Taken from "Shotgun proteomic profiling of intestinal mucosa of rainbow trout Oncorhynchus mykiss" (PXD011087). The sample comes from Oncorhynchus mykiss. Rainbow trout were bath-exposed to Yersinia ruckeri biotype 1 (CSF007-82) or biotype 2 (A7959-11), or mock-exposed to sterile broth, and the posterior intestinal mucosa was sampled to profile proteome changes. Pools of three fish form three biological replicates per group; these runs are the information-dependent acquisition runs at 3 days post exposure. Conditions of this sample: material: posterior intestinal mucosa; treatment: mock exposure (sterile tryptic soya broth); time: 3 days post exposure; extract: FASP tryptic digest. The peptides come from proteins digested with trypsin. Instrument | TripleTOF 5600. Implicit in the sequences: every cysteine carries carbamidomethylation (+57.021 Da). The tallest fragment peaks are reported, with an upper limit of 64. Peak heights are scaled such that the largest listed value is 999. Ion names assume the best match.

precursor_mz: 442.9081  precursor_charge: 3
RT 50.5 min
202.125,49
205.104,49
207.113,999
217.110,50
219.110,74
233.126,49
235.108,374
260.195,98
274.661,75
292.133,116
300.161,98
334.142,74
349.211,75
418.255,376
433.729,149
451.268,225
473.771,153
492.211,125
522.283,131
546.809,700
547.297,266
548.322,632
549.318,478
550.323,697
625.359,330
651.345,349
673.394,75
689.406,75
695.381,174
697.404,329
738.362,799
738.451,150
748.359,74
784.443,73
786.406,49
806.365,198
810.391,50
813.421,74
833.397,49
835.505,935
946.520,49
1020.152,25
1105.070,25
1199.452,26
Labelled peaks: [(207.11, "a2"), (235.11, "b2"), (260.20, "y2"), (292.13, "b3"), (418.26, "y7 2+"), (473.77, "y8-H2O 2+"), (492.21, "b5"), (546.81, "y10 2+"), (625.36, "y5"), (738.45, "y6"), (835.51, "y7"), (946.52, "y8-H2O")]
Putative peptide: SFGAEPLEVHIK
Confidence in the match: almost certain
Monoisotopic mass: 1325.6980 Da | Matched intensity: 44% | Backbone bonds with an ion: 6 of 11